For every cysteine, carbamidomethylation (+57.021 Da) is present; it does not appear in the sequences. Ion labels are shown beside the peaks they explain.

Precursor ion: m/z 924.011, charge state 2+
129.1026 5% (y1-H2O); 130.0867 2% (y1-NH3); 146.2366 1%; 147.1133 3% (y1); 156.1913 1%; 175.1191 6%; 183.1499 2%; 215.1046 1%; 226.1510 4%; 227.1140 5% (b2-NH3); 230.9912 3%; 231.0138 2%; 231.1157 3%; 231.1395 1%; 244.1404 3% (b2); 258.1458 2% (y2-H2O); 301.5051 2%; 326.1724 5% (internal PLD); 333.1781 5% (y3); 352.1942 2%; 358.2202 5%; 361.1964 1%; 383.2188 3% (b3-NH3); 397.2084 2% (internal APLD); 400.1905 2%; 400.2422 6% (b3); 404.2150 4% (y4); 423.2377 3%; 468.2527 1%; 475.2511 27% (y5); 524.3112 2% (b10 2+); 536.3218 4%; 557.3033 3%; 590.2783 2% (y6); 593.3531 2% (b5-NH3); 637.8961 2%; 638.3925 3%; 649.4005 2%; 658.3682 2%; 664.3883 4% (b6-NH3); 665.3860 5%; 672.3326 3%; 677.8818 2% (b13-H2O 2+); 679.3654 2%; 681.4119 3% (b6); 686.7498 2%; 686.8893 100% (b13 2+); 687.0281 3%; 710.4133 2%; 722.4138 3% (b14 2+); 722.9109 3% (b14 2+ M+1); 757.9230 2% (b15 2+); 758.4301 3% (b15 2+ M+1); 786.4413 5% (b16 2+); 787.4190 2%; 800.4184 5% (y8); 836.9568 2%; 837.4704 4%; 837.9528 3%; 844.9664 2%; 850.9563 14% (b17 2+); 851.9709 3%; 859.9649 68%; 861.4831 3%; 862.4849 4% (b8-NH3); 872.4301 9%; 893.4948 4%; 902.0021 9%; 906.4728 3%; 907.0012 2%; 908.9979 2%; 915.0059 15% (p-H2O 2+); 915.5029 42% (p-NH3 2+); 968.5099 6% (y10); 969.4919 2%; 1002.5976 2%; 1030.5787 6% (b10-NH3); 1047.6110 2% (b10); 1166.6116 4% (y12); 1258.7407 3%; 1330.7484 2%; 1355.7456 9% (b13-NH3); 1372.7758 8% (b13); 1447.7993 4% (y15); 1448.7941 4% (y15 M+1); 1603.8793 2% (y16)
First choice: SRRPLAPTPAPLDAAGEK
Confidence in the match: confident
Mods: none; Chemical formula: C80H135N25O25; Matched intensity: 62%; Protein: Phosphoenolpyruvate carboxylase (ppc, A0ABY6I6E5); Residues: 444-461; Measured neutral mass: 1846.007 Da; Order not fixed by the main ion series: S1-R2, P4-A6, P7-T8, P9-A10, P11-L12

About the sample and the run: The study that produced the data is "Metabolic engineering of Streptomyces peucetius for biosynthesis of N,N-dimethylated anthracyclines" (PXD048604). organism=Streptomyces peucetius subsp. caesius. Digested with trypsin. Instrument and fragmentation method: Q Exactive HF, HCD.